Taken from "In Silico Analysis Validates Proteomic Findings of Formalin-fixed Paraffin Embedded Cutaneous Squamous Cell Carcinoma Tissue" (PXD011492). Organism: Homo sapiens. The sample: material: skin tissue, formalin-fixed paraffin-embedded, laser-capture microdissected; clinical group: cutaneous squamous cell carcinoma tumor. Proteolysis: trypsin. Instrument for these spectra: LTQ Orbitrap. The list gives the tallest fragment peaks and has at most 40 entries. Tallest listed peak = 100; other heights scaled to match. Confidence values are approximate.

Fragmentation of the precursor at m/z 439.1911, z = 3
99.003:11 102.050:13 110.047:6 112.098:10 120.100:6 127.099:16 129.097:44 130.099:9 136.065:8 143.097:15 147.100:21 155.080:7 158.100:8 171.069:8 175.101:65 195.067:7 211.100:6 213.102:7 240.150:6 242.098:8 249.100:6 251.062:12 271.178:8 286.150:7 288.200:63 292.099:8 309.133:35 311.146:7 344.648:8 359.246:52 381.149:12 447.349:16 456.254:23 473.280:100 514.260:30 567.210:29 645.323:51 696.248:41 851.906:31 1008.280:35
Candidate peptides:
* (+57.02)-NHEEEM(+15.99)NALR, probability 45%
* NH(+57.02)EEEM(+15.99)NALR, probability 30%
Positional isomers that this scan does not fully resolve.
Observed mass: 1314.551 Da
Peak identities for the first candidate:
mz,ion
473.280,y4
288.200,y2
359.246,y3
696.248,b5
309.133,b2
567.210,b4
456.254,y4-NH3
271.178,y2-NH3
292.099,b2-NH3